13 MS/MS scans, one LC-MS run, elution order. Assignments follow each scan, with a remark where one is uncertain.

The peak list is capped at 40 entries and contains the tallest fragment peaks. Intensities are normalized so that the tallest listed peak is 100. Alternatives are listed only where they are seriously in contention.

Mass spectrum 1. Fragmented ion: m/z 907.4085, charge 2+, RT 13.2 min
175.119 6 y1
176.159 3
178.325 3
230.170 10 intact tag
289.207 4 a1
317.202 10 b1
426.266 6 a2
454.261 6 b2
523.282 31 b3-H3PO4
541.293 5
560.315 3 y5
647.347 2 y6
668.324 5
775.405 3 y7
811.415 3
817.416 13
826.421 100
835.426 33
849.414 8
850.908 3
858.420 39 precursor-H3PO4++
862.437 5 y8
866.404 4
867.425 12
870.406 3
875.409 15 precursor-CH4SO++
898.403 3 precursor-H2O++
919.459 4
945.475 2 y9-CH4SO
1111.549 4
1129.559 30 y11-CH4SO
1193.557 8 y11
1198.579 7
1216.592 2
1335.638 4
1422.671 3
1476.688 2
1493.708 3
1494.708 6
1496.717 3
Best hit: [TMT6plex]-SHS[Phospho]PSM[Oxidation]SQSGSQLR [95%]
Molecular formula: C66[13C]4H118N22[15N]O29PS
Species: Mus musculus
Precursor neutral mass: 1812.802 Da

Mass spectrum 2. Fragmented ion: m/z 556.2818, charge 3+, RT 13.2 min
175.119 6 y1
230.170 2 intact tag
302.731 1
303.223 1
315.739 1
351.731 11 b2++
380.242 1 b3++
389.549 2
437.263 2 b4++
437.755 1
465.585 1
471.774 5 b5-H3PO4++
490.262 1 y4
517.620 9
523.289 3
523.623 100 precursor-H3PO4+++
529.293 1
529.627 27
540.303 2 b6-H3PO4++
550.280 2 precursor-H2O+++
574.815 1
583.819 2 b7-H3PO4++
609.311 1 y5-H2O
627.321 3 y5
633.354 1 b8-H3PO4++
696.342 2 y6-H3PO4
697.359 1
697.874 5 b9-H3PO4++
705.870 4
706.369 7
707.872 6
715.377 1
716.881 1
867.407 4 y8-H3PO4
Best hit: [TMT6plex]-K[TMT6plex]DGNS[Phospho]HSVER [99%]
Molecular formula: C60[13C]8H114N19[15N]2O25P
Species: Mus musculus
Precursor neutral mass: 1665.824 Da

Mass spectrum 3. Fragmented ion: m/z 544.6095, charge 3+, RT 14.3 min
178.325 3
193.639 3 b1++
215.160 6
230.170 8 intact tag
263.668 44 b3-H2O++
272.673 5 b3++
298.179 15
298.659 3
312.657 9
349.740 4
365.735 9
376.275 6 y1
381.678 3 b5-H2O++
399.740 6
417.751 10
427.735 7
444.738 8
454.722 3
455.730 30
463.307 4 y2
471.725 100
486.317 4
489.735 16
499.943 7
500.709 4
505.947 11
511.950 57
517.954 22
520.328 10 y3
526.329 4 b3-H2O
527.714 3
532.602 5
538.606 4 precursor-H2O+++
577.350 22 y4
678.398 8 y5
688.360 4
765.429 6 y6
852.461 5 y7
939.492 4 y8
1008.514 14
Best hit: [TMT6plex]-RASC[Methylthio]SSSTGGSK[TMT6plex] [90%]
Molecular formula: C58[13C]8H116N18[15N]2O23S2
Species: Mus musculus
Precursor neutral mass: 1630.807 Da

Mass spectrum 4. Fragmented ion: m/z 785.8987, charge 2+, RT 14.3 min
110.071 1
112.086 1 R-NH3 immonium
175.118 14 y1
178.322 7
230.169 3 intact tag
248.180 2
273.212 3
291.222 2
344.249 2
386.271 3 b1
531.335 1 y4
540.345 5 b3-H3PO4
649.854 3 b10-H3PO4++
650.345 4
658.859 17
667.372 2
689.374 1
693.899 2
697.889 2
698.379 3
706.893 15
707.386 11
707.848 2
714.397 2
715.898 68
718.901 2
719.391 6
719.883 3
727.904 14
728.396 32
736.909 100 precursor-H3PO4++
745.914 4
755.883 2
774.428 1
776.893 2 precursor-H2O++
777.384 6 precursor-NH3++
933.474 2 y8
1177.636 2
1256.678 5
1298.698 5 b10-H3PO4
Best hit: [TMT6plex]-RAT[Phospho]SEGESLRR [65%]; [TMT6plex]-RATSEGES[Phospho]LRR [15%]; [TMT6plex]-RATS[Phospho]EGESLRR [5%]
Positional isomers that this scan does not fully resolve.
Species: Mus musculus
Precursor neutral mass: 1569.783 Da

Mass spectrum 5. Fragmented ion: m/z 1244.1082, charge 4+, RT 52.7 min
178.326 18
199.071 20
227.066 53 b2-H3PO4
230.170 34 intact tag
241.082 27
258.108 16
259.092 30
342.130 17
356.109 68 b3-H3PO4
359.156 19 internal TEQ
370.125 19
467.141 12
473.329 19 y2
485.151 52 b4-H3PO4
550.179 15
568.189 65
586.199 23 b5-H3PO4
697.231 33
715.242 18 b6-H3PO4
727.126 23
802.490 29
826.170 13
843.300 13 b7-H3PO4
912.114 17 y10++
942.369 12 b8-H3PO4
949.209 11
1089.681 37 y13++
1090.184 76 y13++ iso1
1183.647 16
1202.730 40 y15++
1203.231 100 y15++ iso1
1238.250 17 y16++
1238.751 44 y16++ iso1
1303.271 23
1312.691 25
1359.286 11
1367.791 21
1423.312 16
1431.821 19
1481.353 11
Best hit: [Acetyl]-S[Phospho]DEETEQVEEEAQEEEVQEEAPEPEEK[TMT6plex]PRPK[TMT6plex]LTAPK[TMT6plex] [90%]
Molecular formula: C200[13C]12H338N48[15N]3O83P
Species: Mus musculus
Precursor neutral mass: 4972.404 Da

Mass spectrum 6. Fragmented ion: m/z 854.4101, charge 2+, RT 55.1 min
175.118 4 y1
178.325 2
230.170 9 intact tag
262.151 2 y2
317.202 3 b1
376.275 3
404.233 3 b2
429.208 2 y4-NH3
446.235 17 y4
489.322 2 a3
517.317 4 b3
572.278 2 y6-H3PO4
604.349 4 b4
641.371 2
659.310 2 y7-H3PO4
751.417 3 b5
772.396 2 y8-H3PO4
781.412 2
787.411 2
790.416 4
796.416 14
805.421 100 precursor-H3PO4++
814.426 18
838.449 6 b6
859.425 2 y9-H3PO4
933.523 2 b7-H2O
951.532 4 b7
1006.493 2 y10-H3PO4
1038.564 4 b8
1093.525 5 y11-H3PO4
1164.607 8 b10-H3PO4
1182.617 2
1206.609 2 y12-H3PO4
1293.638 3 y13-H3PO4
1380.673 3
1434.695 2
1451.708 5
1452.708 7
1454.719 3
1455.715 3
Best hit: [TMT6plex]-SSLSFSLSGS[Phospho]PSSR [99%]
Molecular formula: C66[13C]4H116N18[15N]O28P
Species: Mus musculus
Precursor neutral mass: 1706.806 Da

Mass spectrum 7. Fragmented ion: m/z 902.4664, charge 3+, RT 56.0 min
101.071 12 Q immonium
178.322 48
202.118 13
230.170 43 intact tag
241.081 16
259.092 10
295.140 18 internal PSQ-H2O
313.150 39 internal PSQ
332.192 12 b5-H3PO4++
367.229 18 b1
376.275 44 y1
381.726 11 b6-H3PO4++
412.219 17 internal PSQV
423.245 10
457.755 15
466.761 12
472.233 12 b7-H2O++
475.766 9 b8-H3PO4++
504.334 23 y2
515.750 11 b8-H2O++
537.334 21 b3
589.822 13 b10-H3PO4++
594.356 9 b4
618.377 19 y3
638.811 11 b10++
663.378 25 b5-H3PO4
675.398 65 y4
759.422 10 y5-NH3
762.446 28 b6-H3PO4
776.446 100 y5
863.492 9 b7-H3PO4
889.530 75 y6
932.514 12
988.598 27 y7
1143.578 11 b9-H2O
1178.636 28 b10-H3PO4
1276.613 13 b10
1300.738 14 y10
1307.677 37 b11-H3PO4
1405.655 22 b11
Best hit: [TMT6plex]-HGIGS[Phospho]VTSIDEPSQVITGNQK[TMT6plex] [99%]
Molecular formula: C107[13C]8H192N29[15N]2O41P
Species: Mus musculus
Precursor neutral mass: 2704.377 Da

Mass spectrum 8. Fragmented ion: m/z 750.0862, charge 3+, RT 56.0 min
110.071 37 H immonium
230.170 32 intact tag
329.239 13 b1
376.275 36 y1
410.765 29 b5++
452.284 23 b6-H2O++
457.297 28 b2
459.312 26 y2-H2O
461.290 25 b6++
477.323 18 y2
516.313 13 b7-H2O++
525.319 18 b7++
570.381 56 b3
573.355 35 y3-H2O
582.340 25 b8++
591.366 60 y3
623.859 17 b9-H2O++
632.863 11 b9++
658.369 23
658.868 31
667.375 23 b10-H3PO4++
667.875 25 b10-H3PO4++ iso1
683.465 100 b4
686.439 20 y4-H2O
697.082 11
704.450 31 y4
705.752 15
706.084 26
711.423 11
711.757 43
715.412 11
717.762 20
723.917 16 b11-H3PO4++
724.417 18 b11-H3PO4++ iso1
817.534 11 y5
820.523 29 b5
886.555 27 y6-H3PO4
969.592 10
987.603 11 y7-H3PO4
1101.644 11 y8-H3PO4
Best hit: [TMT6plex]-VQLLHTQNTS[Phospho]LINTK[TMT6plex] [95%]
Molecular formula: C90[13C]8H169N24[15N]2O31P
Precursor neutral mass: 2247.237 Da

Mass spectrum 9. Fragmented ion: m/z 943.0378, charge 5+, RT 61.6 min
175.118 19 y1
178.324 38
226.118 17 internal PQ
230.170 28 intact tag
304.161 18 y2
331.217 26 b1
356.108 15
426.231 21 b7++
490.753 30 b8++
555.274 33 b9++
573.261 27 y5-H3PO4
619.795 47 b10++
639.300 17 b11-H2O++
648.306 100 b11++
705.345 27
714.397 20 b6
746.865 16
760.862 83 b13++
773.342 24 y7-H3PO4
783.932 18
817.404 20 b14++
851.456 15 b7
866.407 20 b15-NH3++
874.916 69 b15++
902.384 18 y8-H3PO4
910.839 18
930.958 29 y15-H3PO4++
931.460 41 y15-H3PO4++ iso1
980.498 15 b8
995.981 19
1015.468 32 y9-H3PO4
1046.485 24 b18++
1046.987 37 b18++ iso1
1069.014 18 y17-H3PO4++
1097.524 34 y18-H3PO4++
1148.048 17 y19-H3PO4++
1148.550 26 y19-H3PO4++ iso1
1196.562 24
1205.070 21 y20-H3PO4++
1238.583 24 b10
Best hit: [TMT6plex]-TPGATGHEEEGPQLDVEDLNTGFEGSK[TMT6plex]TQDIEAEAS[Phospho]EER [99%]
Molecular formula: C188[13C]8H307N50[15N]2O80P
Species: Mus musculus
Precursor neutral mass: 4710.153 Da

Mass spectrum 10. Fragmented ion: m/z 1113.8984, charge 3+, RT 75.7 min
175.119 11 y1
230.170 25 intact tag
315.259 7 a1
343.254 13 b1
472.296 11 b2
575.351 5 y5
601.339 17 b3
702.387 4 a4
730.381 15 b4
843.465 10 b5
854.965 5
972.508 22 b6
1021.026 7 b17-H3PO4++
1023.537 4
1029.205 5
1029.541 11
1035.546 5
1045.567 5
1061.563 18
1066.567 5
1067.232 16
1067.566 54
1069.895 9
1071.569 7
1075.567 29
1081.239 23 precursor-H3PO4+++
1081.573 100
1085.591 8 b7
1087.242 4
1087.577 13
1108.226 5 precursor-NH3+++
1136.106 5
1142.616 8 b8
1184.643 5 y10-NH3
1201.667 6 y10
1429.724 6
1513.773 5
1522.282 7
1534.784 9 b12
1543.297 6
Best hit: [TMT6plex]-LEEELELGFSASPPSRS[Phospho]PPRFELSSLR [75%]; [TMT6plex]-LEEELELGFSASPPS[Phospho]RSPPRFELSSLR [10%]; another sequence or form [15%]
Positional isomers that this scan does not fully resolve.
Species: Mus musculus
Precursor neutral mass: 3338.673 Da

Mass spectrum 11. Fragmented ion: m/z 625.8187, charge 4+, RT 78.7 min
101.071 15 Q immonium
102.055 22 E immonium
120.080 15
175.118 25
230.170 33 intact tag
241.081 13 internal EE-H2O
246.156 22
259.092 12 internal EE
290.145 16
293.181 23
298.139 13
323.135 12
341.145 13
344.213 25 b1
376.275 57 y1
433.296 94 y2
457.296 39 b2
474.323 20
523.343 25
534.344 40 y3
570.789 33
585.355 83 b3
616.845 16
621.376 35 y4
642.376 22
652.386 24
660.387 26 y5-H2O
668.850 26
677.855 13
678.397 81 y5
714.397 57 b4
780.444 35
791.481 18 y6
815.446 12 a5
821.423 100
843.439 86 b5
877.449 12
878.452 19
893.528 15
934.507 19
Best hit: [TMT6plex]-NLQEEIS[Phospho]DLTEQLGSTGK[TMT6plex] [95%]
Molecular formula: C97[13C]8H177N24[15N]2O41P
Species: Mus musculus
Precursor neutral mass: 2499.246 Da

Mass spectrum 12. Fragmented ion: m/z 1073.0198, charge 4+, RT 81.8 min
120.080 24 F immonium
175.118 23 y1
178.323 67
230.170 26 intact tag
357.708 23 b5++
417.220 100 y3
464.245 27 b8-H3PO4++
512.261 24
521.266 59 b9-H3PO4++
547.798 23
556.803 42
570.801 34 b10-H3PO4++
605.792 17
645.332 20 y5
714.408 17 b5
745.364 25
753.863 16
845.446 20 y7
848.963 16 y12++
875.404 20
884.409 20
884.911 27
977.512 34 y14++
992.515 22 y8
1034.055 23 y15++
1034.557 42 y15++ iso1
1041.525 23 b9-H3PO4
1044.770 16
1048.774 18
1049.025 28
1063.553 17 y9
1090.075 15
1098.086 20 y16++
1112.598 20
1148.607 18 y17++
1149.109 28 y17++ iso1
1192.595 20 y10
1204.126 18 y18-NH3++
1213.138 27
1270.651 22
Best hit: [TMT6plex]-RAGAEGSS[Phospho]NVFSMFDQTQIQEFK[TMT6plex]EAFTVIDQNR [60%]; [TMT6plex]-RAGAEGS[Phospho]SNVFSMFDQTQIQEFK[TMT6plex]EAFTVIDQNR [40%]
Positional isomers that this scan does not fully resolve.
Species: Mus musculus
Precursor neutral mass: 4288.050 Da

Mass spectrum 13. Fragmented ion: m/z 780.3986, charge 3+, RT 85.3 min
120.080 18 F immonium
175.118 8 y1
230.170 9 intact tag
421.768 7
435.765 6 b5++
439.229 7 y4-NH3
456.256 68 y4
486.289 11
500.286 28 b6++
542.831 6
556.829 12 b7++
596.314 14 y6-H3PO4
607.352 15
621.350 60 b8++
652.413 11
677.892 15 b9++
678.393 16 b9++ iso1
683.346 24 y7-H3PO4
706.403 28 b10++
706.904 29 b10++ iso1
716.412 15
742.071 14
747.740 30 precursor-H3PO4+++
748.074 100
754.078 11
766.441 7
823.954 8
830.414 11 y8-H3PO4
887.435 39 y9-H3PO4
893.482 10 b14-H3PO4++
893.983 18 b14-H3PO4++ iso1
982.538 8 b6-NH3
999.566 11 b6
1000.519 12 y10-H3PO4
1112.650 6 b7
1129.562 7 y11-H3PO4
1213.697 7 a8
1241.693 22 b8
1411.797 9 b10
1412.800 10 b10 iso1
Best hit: [TMT6plex]-LRLEEELELGFSAS[Phospho]PPSR [98%]
Molecular formula: C97[13C]4H165N25[15N]O35P
Species: Mus musculus
Precursor neutral mass: 2338.174 Da

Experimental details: Sample from Mus musculus. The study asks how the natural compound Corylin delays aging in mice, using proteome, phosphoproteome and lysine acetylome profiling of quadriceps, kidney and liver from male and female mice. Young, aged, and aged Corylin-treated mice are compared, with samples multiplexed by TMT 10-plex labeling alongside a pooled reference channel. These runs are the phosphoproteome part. Conditions of this sample: strain: C57BL/6J; material: quadriceps muscle; extract: TiO2 phosphopeptide enrichment (acetyl-lysine flow-through); sex: female; mixed groups: young, aged, aged + Corylin, pooled reference. Protease used: trypsin. Instrument | Orbitrap Fusion Lumos.